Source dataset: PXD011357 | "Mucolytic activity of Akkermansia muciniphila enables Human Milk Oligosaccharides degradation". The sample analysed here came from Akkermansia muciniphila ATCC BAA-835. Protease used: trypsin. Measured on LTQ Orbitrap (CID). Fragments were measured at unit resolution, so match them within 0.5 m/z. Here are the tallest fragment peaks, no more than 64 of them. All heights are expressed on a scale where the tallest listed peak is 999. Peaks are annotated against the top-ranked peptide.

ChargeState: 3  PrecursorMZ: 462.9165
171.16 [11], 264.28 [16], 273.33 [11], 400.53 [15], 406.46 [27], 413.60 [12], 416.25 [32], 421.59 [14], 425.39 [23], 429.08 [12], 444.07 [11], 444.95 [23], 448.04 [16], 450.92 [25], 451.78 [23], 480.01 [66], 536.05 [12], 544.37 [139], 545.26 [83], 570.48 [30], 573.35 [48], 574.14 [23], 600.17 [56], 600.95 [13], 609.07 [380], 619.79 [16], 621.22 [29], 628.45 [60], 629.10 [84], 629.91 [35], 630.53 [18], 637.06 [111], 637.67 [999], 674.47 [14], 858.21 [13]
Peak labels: 416.25 y3+; 480.01 y7++; 544.37 y8++; 609.07 y9++; 406.46 y9+++; 637.67 y10++; 425.39 y10+++; 621.22 b10++; 628.45 y10-H2O++
Likeliest peptide: LGEERQEELRK
Match confidence: 99%
Other candidates: none
Modifications: none
Molecular formula: C57H99N19O21
Intensity explained: 70%
Protein's organism: Akkermansia muciniphila
Measured neutral mass: 1385.728 Da
Order taken from the database: R5-E8, L9-R10